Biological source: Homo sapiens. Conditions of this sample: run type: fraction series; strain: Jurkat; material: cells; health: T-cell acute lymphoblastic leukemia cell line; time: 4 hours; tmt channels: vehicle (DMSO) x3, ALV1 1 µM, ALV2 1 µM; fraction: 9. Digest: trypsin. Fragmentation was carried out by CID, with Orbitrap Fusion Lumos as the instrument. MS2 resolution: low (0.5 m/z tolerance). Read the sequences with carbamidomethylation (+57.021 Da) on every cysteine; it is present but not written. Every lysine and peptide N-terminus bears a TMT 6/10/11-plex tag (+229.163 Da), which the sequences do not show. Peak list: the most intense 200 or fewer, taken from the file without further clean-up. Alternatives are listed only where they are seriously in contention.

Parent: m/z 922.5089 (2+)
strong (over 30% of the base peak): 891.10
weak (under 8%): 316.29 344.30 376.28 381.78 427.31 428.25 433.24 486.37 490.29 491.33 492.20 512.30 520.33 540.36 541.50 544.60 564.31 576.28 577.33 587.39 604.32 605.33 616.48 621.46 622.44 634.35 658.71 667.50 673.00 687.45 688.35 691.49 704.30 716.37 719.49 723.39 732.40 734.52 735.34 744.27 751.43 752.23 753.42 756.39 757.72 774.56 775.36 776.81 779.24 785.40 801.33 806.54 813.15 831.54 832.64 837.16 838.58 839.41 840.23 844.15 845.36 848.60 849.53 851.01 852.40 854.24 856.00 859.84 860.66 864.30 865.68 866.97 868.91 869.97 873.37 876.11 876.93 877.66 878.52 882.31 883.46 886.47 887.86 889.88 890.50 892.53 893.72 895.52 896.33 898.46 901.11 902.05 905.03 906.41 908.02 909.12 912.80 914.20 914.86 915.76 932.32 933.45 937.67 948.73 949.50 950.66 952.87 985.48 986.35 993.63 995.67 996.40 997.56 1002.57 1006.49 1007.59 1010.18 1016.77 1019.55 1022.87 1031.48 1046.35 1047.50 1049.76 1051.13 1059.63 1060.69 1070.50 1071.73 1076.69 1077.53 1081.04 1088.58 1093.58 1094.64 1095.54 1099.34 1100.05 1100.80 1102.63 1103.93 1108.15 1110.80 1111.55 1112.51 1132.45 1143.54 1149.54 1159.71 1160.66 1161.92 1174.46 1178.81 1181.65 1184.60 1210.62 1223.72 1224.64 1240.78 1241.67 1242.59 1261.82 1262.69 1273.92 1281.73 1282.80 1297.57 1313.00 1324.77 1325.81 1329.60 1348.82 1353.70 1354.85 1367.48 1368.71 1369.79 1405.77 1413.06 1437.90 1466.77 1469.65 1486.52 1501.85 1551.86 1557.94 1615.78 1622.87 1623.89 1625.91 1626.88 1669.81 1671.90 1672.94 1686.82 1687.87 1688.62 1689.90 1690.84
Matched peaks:
621.46,y4
622.44,y4+i
Top hit: NM[+15.9949]LFSGTNITSGK (confidence 0.90)
Calculated mass: 1842.9915 Da
Mass error: +6.4 ppm
Explained intensity: 1%
Backbone bonds with an ion: 1 of 12
Taxon: Homo sapiens